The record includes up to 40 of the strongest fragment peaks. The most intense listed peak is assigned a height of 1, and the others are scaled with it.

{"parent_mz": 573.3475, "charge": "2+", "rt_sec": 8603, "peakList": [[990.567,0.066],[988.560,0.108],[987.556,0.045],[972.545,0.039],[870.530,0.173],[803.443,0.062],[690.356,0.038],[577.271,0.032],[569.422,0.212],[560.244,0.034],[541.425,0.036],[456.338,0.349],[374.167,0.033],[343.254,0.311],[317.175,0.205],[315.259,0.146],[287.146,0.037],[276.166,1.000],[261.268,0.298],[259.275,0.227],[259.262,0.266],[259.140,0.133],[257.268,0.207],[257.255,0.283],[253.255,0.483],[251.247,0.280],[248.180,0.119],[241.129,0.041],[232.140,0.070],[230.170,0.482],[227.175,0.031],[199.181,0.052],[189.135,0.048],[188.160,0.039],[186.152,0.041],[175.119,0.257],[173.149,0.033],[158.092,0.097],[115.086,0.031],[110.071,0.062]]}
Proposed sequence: (tmt)-LLIWDTR (98%)
Monoisotopic mass: 1144.6807 Da
Intensity explained: 53%
Cleavages seen: 5 of 6
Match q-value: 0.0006
Observed mass: 1144.680 Da
Order not shown by the fragments: W4-D5
Explained peaks:
276.166 → y2
230.170 → tag ion
456.338 → b2
343.254 → b1
175.119 → y1
569.422 → b3
870.530 → b5
315.259 → a1
259.140 → y2-NH3
158.092 → y1-NH3
803.443 → y6
199.181 → internal LI-CO
690.356 → y5
541.425 → a3
560.244 → y4-NH3
374.167 → y3-NH3
577.271 → y4
227.175 → internal LI

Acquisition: Sample species: Mytilus galloprovincialis. Recorded for this sample: material: oocytes; multiplexed conditions: seawater control, DMSO 1.5 M, ethylene glycol 1.5 M, each cryoprotectant with flash freezing or monitored slow freezing; fraction: 8. The proteins had been digested by trypsin. Spectra from LTQ Orbitrap Elite.